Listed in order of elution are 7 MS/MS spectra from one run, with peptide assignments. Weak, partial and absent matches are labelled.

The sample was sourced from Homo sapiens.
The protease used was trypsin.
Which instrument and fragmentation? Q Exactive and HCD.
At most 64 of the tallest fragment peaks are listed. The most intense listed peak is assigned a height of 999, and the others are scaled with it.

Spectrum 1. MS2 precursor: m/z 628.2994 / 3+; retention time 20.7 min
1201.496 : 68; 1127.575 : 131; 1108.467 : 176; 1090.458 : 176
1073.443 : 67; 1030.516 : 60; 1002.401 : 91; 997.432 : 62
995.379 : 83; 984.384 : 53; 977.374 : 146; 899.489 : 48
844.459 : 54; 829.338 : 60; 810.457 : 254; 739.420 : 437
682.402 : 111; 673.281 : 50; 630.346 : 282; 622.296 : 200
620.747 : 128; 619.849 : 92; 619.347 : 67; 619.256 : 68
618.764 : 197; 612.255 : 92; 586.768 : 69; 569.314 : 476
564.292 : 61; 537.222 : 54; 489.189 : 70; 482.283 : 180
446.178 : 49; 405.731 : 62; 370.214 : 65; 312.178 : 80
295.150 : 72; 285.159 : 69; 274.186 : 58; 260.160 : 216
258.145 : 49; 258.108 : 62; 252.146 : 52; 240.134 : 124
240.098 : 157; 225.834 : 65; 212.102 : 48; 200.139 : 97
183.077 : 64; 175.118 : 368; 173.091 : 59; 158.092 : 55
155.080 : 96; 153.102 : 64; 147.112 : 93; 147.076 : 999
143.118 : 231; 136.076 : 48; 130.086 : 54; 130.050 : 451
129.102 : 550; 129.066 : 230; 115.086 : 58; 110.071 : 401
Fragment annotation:
175.12 → y1 +R
312.18 → y2 +H
482.28 → y4 +GL
569.31 → y5 +S
285.16 → y5^2
682.40 → y6 +L
739.42 → y7 +G
370.21 → y7^2
810.46 → y8 +A
405.73 → y8^2
1002.40 → b10
1073.44 → b11 +A
537.22 → b11^2
1201.50 → b13 +AG
158.09 → y1-17
295.15 → y2-17
183.08 → b2-18
984.38 → b10-18
173.09 → a2
622.30 → precursor-18^3
240.13 → int GLS-18
258.15 → int GLS
110.07 → Imm-H
ID: EAEKSED(-18.01)SSGAAGLSGLHR
Estimated confidence: 0.10
Alternative assignments: EAEKS(-18.01)EDSSGAAGLSGLHR, 0.05; EAEKSEDS(-18.01)SGAAGLSGLHR, 0.05; EAEKSEDSS(-18.01)GAAGLSGLHR, 0.05
Same sequence; the site is what is uncertain.

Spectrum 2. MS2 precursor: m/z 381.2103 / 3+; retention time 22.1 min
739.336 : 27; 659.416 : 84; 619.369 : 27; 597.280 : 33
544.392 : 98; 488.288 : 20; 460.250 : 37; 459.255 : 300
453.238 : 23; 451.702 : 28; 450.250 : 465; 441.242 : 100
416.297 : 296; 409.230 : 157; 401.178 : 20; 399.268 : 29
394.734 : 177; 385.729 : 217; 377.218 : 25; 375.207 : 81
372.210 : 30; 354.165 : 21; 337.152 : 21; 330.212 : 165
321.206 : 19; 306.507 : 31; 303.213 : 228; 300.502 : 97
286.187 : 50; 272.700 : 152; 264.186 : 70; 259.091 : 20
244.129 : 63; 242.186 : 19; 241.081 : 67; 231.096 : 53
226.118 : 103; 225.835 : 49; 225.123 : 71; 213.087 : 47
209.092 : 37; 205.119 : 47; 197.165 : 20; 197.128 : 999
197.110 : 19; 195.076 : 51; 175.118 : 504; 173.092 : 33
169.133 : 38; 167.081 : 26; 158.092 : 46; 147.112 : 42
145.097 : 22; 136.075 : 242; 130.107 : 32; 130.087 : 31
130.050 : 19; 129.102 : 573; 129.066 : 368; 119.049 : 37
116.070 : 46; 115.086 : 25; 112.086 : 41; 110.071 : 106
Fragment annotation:
175.12 → y1 +R
303.21 → y2 +K
416.30 → y3 +L
544.39 → y4 +K
272.70 → y4^2
659.42 → y5 +D
330.21 → y5^2
394.73 → y6^2 +E
459.26 → y7^2 +E
306.51 → y7^3
225.12 → b2 +(-18.01)-EI
354.17 → b3 +E
158.09 → y1-17
286.19 → y2-17
399.27 → y3-17
264.19 → y4-17^2
321.21 → y5-18^2
385.73 → y6-18^2
450.25 → y7-18^2
197.13 → a2
375.21 → precursor-18^3
231.10 → int EE-28
241.08 → int EE-18
242.19 → int KL
244.13 → int DK
259.09 → int EE
112.09 → Imm-R-17
ID: (-18.01)-EIEEDKLKR
Estimated confidence: 0.65

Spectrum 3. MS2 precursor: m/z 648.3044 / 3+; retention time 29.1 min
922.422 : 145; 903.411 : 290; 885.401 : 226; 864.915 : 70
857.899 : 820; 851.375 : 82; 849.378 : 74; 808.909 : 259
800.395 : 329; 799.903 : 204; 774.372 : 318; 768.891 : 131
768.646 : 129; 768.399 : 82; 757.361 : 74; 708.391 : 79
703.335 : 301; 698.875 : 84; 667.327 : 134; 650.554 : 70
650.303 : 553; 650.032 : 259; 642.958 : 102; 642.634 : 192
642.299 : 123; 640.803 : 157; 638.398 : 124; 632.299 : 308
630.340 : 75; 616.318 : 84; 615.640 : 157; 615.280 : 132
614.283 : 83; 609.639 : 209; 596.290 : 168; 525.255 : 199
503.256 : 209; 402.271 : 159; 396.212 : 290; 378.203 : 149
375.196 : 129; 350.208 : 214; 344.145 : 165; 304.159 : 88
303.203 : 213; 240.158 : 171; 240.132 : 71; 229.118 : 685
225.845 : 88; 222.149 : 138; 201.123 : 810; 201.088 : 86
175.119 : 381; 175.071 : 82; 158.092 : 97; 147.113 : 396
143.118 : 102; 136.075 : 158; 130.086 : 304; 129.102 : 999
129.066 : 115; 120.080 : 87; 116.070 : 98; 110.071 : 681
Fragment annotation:
147.11 → y1 +K
303.20 → y3 +GV
402.27 → y4 +V
638.40 → y6 +HV
800.40 → y15^2
857.90 → y16^2 +D
922.42 → y17^2 +E
615.28 → y17^3
229.12 → b2 +VE
344.15 → b3 +D
849.38 → b16^2
129.10 → y1-18
130.09 → y1-17
808.91 → y16-98^2
201.12 → a2
615.64 → precursor-98^3
642.30 → precursor-18^3
642.63 → precursor-17^3
175.07 → int SS
110.07 → Imm-H
ID: VEDSSS(+79.97)NGQAHIHVVGVK
Estimated confidence: 0.40
Alternative assignments: VEDSS(+79.97)SNGQAHIHVVGVK, 0.25; VEDS(+79.97)SSNGQAHIHVVGVK, 0.15
Same sequence; the site is what is uncertain.

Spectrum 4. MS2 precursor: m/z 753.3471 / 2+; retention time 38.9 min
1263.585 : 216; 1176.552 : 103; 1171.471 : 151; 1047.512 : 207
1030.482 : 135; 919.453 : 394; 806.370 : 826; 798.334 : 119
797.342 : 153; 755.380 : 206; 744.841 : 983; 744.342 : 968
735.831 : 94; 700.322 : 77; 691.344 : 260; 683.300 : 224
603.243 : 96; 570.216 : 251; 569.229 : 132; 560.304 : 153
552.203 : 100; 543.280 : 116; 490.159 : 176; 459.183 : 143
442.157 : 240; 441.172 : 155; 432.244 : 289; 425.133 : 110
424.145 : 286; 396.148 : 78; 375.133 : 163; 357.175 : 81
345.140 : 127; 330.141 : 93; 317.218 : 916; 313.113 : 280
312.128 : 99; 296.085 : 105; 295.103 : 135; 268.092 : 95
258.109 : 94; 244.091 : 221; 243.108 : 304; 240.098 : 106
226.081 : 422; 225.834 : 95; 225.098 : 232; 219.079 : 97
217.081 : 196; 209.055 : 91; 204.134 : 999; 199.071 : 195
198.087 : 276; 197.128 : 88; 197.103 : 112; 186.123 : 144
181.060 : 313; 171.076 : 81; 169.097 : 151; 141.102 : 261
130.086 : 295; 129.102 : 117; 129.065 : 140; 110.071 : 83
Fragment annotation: no ion series assigned
ID: no peptide assigned

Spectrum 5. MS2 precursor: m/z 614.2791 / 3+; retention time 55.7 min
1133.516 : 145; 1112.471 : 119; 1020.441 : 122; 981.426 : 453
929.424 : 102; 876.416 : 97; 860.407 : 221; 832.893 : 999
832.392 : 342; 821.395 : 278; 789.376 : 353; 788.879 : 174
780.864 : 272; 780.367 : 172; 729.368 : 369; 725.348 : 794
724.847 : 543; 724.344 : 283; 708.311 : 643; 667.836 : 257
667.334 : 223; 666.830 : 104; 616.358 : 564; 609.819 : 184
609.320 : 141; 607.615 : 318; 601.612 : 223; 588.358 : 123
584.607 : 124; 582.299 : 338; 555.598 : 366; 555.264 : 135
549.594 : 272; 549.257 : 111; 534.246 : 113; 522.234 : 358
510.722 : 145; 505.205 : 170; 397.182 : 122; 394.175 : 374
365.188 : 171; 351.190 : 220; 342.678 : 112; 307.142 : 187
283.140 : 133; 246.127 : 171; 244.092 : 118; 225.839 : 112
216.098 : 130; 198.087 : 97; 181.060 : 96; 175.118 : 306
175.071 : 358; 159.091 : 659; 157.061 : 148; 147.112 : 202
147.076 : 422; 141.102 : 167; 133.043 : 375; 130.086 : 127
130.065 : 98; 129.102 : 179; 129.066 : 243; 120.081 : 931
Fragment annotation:
147.11 → y1 +K
307.14 → y2 +C(+57.02)
394.18 → y3 +S
522.23 → y4 +Q
708.31 → y5 +W
821.40 → y6 +L
981.43 → y7 +C(+57.02)
1112.47 → y8 +M
582.30 → b5
729.37 → b6 +F
365.19 → b6^2
860.41 → b7 +M
1020.44 → b8 +C(+57.02)
510.72 → b8^2
1133.52 → b9 +L
129.10 → y1-18
130.09 → y1-17
505.21 → y4-17
283.14 → b5-17^2
397.18 → int PGQN
120.08 → Imm-F
133.04 → Imm-C(cam)
159.09 → Imm-W
ID: K(+57.02)PGQNFMC(+57.02)LWQSC(+57.02)K
Estimated confidence: 0.40
Alternative assignments: (+57.02)-KPGQNFMC(+57.02)LWQSC(+57.02)K, 0.10
Same sequence; the site is what is uncertain.

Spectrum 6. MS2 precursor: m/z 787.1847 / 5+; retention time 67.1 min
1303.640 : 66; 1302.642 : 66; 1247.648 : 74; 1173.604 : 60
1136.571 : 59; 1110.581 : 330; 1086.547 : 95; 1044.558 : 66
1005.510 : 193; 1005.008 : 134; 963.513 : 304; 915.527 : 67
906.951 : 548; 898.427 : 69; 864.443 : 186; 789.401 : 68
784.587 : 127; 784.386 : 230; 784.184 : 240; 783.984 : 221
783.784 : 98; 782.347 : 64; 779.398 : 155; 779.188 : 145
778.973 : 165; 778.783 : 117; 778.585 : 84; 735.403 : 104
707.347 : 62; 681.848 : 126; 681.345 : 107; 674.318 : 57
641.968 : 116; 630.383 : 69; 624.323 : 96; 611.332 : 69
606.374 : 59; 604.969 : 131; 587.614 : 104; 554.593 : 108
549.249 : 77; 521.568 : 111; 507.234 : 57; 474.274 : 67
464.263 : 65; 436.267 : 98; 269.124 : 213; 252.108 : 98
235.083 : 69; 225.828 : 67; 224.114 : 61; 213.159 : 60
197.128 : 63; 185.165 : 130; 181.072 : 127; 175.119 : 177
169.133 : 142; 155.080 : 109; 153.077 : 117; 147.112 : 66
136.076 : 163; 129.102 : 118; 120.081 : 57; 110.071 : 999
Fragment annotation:
147.11 → y1 +K
474.27 → y4 +PVM
630.38 → y5 +R
915.53 → y7 +WV
1044.56 → y8 +E
1173.60 → y9 +E
1302.64 → y10 +E
906.95 → y15^2
604.97 → y15^3
1005.01 → y17^2 +PV
1086.55 → y18^2 +Y
181.07 → b1 +(+43.01)-H
521.57 → b14^3
554.59 → b15^3 +V
587.61 → b16^3 +V
641.97 → b17^3 +Y
674.32 → b18^3 +P
707.35 → b19^3 +V
129.10 → y1-18
898.43 → y15-17^2
549.25 → b5-17
153.08 → a1
783.78 → precursor-17^5
155.08 → int PG
169.13 → int PV-28
197.13 → int PV
269.12 → int PGN
110.07 → Imm-H
136.08 → Imm-Y
783.98 → precursor-17^5 M+1
784.18 → precursor-17^5 M+2
784.39 → precursor-17^5 M+3
1005.51 → y17^2 M+1
1303.64 → y10 M+1
ID: (+43.01)-HQGTVTEDKNNASHVVYPVPGNLEEEEWVRPVMK
Estimated confidence: 0.35

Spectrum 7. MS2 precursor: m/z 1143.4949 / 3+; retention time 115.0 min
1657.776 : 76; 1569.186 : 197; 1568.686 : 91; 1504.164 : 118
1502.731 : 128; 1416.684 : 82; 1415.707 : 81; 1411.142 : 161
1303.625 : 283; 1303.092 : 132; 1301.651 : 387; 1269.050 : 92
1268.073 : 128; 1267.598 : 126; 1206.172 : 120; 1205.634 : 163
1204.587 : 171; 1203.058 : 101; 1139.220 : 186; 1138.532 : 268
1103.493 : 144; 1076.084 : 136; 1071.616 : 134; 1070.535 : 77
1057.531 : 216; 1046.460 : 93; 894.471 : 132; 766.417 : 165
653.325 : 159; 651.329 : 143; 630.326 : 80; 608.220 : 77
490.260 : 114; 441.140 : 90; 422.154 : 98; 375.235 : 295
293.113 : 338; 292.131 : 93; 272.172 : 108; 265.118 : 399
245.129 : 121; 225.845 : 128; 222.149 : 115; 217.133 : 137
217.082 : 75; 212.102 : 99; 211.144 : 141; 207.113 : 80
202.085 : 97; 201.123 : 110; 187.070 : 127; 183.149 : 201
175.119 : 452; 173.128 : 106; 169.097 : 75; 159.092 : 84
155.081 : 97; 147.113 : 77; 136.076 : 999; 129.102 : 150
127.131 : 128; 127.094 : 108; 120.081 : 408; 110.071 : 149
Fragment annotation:
175.12 → y1 +R
375.24 → y3 +TV
490.26 → y4 +D
653.33 → y5 +Y
766.42 → y6 +L
894.47 → y7 +Q
1057.53 → y8 +Y
1204.59 → y9 +F
1301.65 → y10 +P
651.33 → y10^2
1415.71 → y11 +N
1502.73 → y12 +S
1203.06 → y20^2
1303.09 → y22^2 +AE
1411.14 → y24^2 +SE
1504.16 → y26^2 +GE
1568.69 → y27^2 +E
293.11 → b2 +YE
422.15 → b3 +E
608.22 → b5 +GE
265.12 → a2
173.13 → int SI-28
187.07 → int EG
201.12 → int SI
212.10 → int NP
217.08 → int ES
217.13 → int PF-28
245.13 → int PF
292.13 → int YQ
120.08 → Imm-F
136.08 → Imm-Y
1569.19 → y27^2 M+1
ID: YEEGESEAESITSFMDVSNPFYQLYDTVR with a sodium ion in place of a proton (+21.982 Da) (unlocalised)
Estimated confidence: 0.90